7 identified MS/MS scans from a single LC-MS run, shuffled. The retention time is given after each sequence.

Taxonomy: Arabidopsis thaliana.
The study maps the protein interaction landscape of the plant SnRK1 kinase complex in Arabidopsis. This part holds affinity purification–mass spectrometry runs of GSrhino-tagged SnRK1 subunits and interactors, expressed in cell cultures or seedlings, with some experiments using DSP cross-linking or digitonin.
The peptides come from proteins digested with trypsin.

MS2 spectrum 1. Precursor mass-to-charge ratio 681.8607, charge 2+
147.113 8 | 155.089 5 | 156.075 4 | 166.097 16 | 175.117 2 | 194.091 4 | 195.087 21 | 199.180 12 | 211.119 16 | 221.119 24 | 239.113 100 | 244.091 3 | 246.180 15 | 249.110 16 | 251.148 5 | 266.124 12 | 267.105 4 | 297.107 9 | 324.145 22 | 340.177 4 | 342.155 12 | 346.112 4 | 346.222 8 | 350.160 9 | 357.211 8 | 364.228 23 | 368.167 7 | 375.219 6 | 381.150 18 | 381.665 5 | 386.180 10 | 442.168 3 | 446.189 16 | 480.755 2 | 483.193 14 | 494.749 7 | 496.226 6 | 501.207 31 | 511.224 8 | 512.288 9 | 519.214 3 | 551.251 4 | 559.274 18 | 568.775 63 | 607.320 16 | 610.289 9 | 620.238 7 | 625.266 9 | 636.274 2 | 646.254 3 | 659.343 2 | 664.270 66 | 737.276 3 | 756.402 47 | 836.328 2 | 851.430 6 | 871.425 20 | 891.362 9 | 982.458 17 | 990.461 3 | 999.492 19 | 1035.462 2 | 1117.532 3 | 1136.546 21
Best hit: LIHQDPFHEVK (prob. 99%)
Peak assignments: 147.11: y1 | 199.18: a2 | 246.18: y2 | 346.22: b3-H2O | 357.21: y3-H2O | 364.23: b3 | 375.22: y3 | 381.15: HQD internal | 494.75: b8^2+ | 511.22: PFHE internal | 512.29: y4 | 559.27: b9^2+ | 568.78: y9^2+ | 607.32: b5 | 659.34: y5 | 756.40: y6 | 851.43: b7 | 871.43: y7 | 982.46: y8-NH3 | 999.49: y8 | 1117.53: b9 | 1136.55: y9
Elution time: 33.6 minutes

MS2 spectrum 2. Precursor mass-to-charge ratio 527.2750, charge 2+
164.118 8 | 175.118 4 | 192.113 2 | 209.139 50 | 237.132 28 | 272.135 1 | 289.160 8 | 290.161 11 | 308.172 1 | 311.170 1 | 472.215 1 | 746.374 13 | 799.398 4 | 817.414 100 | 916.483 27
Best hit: HVAGTVAENR (prob. 99%)
Peak assignments: 175.12: y1 | 209.14: a2 | 237.13: b2 | 272.14: y2-NH3 | 289.16: y2 | 290.16: b3-H2O | 308.17: b3 | 472.22: y4-NH3 | 746.37: y7 | 799.40: y8-H2O | 817.41: y8 | 916.48: y9
Elution time: 26.7 minutes

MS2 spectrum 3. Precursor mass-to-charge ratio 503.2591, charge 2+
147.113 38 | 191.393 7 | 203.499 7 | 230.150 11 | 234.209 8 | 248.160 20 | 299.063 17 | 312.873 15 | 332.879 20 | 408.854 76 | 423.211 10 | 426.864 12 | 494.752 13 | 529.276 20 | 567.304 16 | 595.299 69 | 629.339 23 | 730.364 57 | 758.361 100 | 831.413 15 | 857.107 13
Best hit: RHETAYTK (prob. 95%)
Peak assignments: 147.11: y1 | 230.15: y2-H2O | 248.16: y2 | 423.21: b3 | 494.75: precursor-NH3^2+ | 567.30: a5 | 595.30: b5 | 730.36: a6 | 758.36: b6
Elution time: 25.2 minutes

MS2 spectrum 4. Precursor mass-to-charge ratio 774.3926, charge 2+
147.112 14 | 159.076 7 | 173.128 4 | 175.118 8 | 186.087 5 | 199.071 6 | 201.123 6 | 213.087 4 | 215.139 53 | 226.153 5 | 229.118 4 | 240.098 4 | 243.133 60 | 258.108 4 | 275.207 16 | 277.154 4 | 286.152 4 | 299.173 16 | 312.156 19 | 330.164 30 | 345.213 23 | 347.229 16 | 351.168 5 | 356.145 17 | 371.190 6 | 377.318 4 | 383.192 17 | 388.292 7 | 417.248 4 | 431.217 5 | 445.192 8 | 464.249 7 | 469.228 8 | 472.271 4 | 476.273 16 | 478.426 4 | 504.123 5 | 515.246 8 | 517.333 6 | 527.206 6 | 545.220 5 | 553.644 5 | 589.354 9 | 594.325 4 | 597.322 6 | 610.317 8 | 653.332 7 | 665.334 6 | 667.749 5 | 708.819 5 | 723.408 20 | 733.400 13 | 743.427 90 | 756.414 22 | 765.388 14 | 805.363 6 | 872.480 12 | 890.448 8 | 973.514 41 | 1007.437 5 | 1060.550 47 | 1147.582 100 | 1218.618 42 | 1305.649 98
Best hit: LESASSTEPEELKK (prob. 99%)
Peak assignments: 147.11: y1 | 159.08: SA internal | 215.14: a2 | 243.13: b2 | 275.21: y2 | 312.16: b3-H2O | 330.16: b3 | 356.15: EPE internal | 383.19: b4-H2O | 388.29: y3 | 469.23: PEEL internal | 517.33: y4 | 597.32: PEELK internal | 653.33: y12^2+ | 743.43: y6 | 765.39: precursor-H2O^2+ | 805.36: b8 | 973.51: y8 | 1060.55: y9 | 1147.58: y10 | 1218.62: y11 | 1305.65: y12
Elution time: 30.6 minutes

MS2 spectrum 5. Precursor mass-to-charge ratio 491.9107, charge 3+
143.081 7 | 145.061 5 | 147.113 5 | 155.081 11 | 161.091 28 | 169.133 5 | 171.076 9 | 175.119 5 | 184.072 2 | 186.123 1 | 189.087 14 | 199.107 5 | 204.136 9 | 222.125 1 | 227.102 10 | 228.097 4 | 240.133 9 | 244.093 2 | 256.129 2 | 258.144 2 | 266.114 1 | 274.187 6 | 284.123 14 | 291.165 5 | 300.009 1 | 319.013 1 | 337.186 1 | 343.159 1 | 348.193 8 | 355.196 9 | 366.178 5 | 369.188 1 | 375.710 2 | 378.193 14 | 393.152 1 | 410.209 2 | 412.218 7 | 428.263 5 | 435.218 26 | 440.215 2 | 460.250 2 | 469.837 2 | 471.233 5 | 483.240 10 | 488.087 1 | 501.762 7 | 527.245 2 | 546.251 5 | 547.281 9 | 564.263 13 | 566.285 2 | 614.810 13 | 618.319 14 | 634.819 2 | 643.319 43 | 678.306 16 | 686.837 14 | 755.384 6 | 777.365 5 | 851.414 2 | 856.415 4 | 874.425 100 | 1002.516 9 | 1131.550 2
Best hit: TSGPEKPVNESGSGK (prob. 99%)
Peak assignments: 145.06: SG internal | 147.11: y1 | 155.08: GP internal | 161.09: a2 | 171.08: b2-H2O | 186.12: y2-H2O | 189.09: b2 | 199.11: PE-CO internal | 204.14: y2 | 227.10: PE internal | 228.10: b3-H2O | 240.13: EK-H2O internal | 244.09: NE internal | 258.14: EK internal | 266.11: GPE-H2O internal | 284.12: GPE internal | 291.17: y3 | 337.19: PEK-H2O internal | 343.16: b4 | 348.19: y4 | 355.20: PEK internal | 410.21: y12^3+ | 412.22: GPEK internal | 435.22: y5 | 440.22: PVNE internal | 501.76: y10^2+ | 527.25: PVNES internal | 546.25: y6-H2O | 564.26: y6 | 566.29: y11^2+ | 614.81: y12^2+ | 643.32: y13^2+ | 678.31: y7 | 686.84: y14^2+ | 777.37: y8 | 856.42: y9-H2O | 874.43: y9 | 1002.52: y10 | 1131.55: y11
Elution time: 26.5 minutes

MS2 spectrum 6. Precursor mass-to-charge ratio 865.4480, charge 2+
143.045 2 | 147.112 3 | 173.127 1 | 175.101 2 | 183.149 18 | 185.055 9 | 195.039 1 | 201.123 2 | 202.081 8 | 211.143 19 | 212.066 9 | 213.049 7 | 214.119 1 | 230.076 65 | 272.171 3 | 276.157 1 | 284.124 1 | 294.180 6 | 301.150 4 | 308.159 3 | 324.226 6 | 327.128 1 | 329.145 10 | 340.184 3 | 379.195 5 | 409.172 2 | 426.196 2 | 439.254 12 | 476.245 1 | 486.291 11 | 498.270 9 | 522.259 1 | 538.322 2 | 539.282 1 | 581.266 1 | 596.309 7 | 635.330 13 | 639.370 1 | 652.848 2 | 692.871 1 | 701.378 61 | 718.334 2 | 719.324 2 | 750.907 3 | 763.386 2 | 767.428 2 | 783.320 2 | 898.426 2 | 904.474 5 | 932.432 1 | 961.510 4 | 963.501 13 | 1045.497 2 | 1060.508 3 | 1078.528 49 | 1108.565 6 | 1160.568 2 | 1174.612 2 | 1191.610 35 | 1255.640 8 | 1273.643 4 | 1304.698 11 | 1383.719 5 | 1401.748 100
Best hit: DNVPLIDVTQHGFFK (prob. 99%)
Peak assignments: 147.11: y1 | 173.13: VT-CO internal | 183.15: PL-CO internal | 201.12: VT internal | 202.08: a2 | 211.14: PL internal | 212.07: b2-H2O | 213.05: b2-NH3 | 214.12: NV internal | 230.08: b2 | 294.18: y2 | 301.15: a3 | 324.23: PLI internal | 329.15: b3 | 409.17: b4-NH3 | 426.20: b4 | 439.25: PLID internal | 498.27: y4 | 522.26: b5-NH3 | 538.32: PLIDV internal | 539.28: b5 | 596.31: y10^2+ | 635.33: y5 | 639.37: PLIDVT internal | 652.85: y11^2+ | 692.87: y12-NH3^2+ | 701.38: y12^2+ | 750.91: y13^2+ | 763.39: y6 | 963.50: y8 | 1060.51: y9-H2O | 1078.53: y9 | 1191.61: y10 | 1304.70: y11 | 1401.75: y12
Elution time: 43.2 minutes

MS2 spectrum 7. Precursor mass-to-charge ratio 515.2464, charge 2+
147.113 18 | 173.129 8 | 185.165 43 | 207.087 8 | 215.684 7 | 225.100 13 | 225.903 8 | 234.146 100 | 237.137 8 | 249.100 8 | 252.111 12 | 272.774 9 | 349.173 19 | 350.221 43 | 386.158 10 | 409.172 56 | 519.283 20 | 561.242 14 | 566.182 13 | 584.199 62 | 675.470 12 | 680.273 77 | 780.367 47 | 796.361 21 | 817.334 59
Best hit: LVHSEDDSK (prob. 99%)
Peak assignments: 147.11: y1 | 185.17: a2 | 207.09: HS-H2O internal | 225.10: HS internal | 234.15: y2 | 237.14: VH internal | 349.17: y3 | 350.22: b3 | 409.17: y7^2+ | 680.27: y6 | 817.33: y7
Elution time: 25.1 minutes